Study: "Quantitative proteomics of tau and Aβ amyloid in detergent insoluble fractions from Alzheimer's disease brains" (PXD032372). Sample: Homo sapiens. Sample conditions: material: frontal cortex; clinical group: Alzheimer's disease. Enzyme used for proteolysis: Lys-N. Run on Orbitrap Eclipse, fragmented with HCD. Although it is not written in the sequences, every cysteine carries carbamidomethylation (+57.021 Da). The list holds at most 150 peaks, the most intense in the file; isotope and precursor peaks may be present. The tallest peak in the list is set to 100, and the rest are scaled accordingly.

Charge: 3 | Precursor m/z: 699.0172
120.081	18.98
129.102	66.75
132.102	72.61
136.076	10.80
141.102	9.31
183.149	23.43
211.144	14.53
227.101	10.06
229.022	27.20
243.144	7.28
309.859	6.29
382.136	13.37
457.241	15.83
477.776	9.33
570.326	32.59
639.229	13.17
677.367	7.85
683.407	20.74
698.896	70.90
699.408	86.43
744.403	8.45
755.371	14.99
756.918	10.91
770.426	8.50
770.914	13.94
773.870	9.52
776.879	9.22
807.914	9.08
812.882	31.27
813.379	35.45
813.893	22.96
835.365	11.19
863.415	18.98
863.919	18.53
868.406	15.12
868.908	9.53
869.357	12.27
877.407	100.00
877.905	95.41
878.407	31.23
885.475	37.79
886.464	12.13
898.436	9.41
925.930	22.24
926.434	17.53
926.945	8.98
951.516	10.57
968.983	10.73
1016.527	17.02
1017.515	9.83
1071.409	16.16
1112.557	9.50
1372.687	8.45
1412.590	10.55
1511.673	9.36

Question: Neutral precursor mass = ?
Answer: 2094.030 Da, where the mass equals 3 times (m/z − 1.00728).

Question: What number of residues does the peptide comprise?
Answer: The peptide has 18 residues.

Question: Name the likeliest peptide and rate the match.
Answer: KNVDLLSDMVQEHDEPIL
Estimated probability: 0.98

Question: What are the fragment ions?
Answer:
b15^2+ 877.407
b15^2+ iso1 877.905
y1 132.102
b8 885.475
b14^2+ iso1 813.379
b5 570.326
b14^2+ 812.882
b15^2+ iso2 878.407
internal PI-CO 183.149
b16^2+ 925.930
b6 683.407
b16^2+ iso1 926.434
b4 457.241
b15-H2O^2+ 868.406
b13^2+ 755.371
internal PI 211.144
internal EHD 382.136
internal EP 227.101
b15-H2O^2+ iso1 868.908
b7 770.426
b12 1372.687
b2 243.144

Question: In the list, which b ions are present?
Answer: b2, b4, b5, b6, b7, b8, b12, b13, b14, b15 and b16.